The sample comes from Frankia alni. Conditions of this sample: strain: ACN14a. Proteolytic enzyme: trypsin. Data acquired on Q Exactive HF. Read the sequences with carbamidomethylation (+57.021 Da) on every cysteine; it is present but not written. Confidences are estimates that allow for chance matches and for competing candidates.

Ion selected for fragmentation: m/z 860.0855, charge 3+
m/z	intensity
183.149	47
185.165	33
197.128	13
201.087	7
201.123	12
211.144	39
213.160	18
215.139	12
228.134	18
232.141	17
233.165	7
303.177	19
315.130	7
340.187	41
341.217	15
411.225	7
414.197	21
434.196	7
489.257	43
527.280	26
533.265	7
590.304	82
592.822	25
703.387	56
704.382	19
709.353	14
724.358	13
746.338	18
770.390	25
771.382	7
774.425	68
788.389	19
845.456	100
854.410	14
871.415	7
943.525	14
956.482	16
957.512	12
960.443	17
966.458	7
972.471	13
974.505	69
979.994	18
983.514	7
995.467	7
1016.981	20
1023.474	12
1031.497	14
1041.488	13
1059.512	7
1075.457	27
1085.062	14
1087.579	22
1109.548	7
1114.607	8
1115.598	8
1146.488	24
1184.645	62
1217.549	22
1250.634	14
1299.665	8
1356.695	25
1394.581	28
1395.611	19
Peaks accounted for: 303.177 [y2 +QR] | 489.257 [y3 +W] | 590.304 [y4 +T] | 703.387 [y5 +L] | 774.425 [y6 +A] | 845.456 [y7 +A] | 974.505 [y8 +E] | 1087.579 [y9 +L] | 1184.645 [y10 +P] | 592.822 [y10^2+] | 1299.665 [y11 +D] | 1356.695 [y12 +G] | 854.410 [y15^2+ +TSY] | 213.160 [b2 +LV] | 341.217 [b3 +Q] | 527.280 [b5 +GE] | 871.415 [b9] | 972.471 [b10 +T] | 956.482 [y8-18] | 724.358 [b8-18] | 1041.488 [b11-18] | 185.165 [a2] | 183.149 [internal PL-28] | 197.128 [internal LT-18] | 201.087 [internal EA] | 211.144 [internal PL] | 215.139 [internal LT] | 228.134 [internal VQ] | 315.130 [internal QGE] | 340.187 [internal PLE] | 411.225 [internal PLEA] | 414.197 [internal VQGE]
Candidate peptides:
1) LVQGEAGSETSYGDPLEAALTWQR, probability 99%
Chemical formula: C112H172N30O40
Share of listed intensity explained: 68%
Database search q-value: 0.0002
Species: Frankia alni
Measured neutral mass: 2577.235 Da